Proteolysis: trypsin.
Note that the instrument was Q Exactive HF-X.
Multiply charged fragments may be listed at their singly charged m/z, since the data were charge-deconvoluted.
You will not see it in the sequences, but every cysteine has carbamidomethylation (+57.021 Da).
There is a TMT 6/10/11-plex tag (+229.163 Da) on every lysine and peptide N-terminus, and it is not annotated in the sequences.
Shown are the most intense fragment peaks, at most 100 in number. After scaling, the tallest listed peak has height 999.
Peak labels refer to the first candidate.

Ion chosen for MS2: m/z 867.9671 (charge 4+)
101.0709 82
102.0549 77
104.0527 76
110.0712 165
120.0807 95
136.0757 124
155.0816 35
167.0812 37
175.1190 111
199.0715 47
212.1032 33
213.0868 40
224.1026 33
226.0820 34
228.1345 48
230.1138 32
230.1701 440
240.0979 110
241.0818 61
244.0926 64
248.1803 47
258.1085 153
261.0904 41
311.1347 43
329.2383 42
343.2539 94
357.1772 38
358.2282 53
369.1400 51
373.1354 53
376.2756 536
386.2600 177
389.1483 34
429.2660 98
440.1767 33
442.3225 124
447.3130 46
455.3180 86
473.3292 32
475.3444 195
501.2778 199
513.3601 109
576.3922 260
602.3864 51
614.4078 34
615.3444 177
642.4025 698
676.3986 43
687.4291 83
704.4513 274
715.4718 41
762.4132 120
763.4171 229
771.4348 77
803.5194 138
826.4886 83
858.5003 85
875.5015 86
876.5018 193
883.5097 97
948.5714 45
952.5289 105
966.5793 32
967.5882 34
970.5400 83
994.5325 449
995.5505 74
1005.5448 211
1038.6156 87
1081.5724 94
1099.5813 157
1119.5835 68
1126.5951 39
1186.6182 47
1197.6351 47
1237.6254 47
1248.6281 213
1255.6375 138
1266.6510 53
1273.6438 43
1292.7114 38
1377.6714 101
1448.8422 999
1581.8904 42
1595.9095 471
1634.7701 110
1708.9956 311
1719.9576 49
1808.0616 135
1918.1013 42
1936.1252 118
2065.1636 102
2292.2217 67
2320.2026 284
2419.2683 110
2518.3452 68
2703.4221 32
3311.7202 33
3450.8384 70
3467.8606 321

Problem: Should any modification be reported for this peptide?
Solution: Modifications to report: none.

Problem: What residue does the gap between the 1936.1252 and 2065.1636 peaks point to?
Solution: The spacing of 129.0384 matches glutamate (E), whose residue mass is 129.0426.

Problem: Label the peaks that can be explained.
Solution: 175.1190: y1 +R | 501.2778: y4 +PTQ | 994.5325: y9 | 676.3986: y10^2+ +K | 1448.8422: y11 +P | 1595.9095: y12 +F | 1708.9956: y13 +L | 1808.0616: y14 +V | 1936.1252: y15 +Q | 2065.1636: y16 +E | 343.2539: b1 +L | 442.3225: b2 +V | 513.3601: b3 +A | 642.4025: b4 +E | 826.4886: b6 +PS | 883.5097: b7 +G | 970.5400: b8 +S | 1099.5813: b9 +E | 1186.6182: b10 +S | 1273.6438: b11 +S | 1918.1013: y15-18 | 952.5289: b8-18 | 1081.5724: b9-18 | 1255.6375: b11-18 | 614.4078: a4 | 155.0816: int. PG | 212.1032: int. TQ-18 | 228.1345: int. QV | 230.1138: int. TQ | 240.0979: int. EQ-18 | 258.1085: int. EQ | 261.0904: int. ME | 357.1772: int. EQV | 389.1483: int. MEQ | 455.3180: int. PK | 602.3864: int. FPK | 715.4718: int. LFPK | 101.0709: imm Q | 102.0549: imm E | 104.0527: imm M | 120.0807: imm F | 230.1701: intact tag

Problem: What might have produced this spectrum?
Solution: LVAEPSGSESSMEQVLFPKPGPLEPTQR
ID confidence: 99%

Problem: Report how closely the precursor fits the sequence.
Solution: The m/z calculates to 867.9667, so the error is +0.5 ppm.

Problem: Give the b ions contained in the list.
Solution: b1, b2, b3, b4, b6, b7, b8, b9, b10 and b11.